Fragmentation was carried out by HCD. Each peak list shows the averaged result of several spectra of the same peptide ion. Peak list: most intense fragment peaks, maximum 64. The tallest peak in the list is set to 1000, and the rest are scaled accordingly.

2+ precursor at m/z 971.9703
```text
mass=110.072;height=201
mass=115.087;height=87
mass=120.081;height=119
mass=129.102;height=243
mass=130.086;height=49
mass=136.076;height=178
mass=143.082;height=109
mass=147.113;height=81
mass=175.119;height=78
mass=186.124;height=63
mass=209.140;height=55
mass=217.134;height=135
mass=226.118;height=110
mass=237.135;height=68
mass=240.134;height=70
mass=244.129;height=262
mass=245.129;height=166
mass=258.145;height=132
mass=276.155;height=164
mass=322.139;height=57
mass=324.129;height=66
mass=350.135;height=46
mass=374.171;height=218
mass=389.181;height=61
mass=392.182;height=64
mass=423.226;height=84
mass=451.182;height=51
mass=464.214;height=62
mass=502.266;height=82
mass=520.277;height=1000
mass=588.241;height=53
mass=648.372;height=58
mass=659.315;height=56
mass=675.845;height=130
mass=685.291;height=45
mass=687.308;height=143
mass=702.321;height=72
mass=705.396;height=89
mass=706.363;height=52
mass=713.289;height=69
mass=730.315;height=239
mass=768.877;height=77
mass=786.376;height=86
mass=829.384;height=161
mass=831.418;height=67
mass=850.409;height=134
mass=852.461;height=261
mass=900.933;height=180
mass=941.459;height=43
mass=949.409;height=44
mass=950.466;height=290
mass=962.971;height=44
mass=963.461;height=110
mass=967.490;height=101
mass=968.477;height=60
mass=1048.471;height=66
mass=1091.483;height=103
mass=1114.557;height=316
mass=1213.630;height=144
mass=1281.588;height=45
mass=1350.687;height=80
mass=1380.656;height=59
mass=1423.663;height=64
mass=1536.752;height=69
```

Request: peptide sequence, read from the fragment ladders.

A precursor at m/z 971.9703 with charge 2+ means a neutral mass of 1941.926 Da.

y-ion ladder, read starting at the C-terminus, from H2O plus a proton (19.018):
y1 147.113: +128.095 = K
y2 276.155: +129.042 = E
y3 423.226: +147.071 = F
y4 520.277: +97.051 = P
y5 648.372: +128.095 = K
y6 705.396: +57.024 = G
y7 852.461: +147.065 = F
y8 967.490: +115.029 = D
y9 1114.557: +147.067 = F
y10 1213.630: +99.073 = V
y11 1350.687: +137.057 = H
y? 1536.752: +186.065 = possibly W, or A + D, or E + G
From: last y ion; to: whole peptide (MH+); difference: 406.18 = a gap of unknown composition

b ladder from the N-terminus, baseline proton = 1.007:
b? 143.082: +142.075 = tentatively A + A
b? 244.129: +101.047 = T
b? 464.214: +220.085 = possibly G + Y
b? 730.315: +266.101 = possibly E + H
b? 829.384: +99.069 = V
b? 1091.483: +262.099 = possibly D + F, or M + M
b? 1423.663: +332.180 = a gap of unknown composition

From b 244.129, y 1536.752 and the neutral mass: 163.06 = Y
From b 464.214, y 1536.752 and the neutral mass: 57.03 = G
From b 464.214, y 1350.687 and the neutral mass: 129.04 = E

Partial sequence: [gap 142.075]TYGEHVFDFGKPFEK.

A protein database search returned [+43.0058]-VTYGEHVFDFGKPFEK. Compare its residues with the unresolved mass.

- [+43.0058]-V: calculated 142.074, observed 142.075
Its calculated mass is 1941.926 Da, and the precursor gives 1941.926.

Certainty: 99%
Annotation: 110.072 is immonium H, 115.087 is a1, 120.081 is immonium F, 129.102 is y1-H2O, 130.086 is y1-NH3, 136.076 is immonium Y, 143.082 is b1, 147.113 is y1, 186.124 is int GK, 209.140 is int HV-CO, 217.134 is int PF-CO, 226.118 is b2-H2O, 237.135 is int HV, 244.129 is b2, 245.129 is int PF, 258.145 is y2-H2O, 276.155 is y2, 322.139 is int TYG, 324.129 is int GEH, 350.135 is int YGE, 374.171 is int PFE, 389.181 is b3-H2O, 423.226 is y3, 451.182 is int TYGE, 464.214 is b4, 502.266 is y4-H2O, 520.277 is y4, 648.372 is y5, 675.845 is y11^2+, 702.321 is a6, 705.396 is y6, 730.315 is b6, 768.877 is y13^2+, 829.384 is b7, 850.409 is y14^2+, 852.461 is y7, 900.933 is y15^2+, 950.466 is y8-NH3, 962.971 is p-H2O^2+, 963.461 is p-NH3^2+, 967.490 is y8, 968.477 is y8 iso1, 1091.483 is b9, 1114.557 is y9, 1213.630 is y10, 1350.687 is y11, 1423.663 is b12, 1536.752 is y13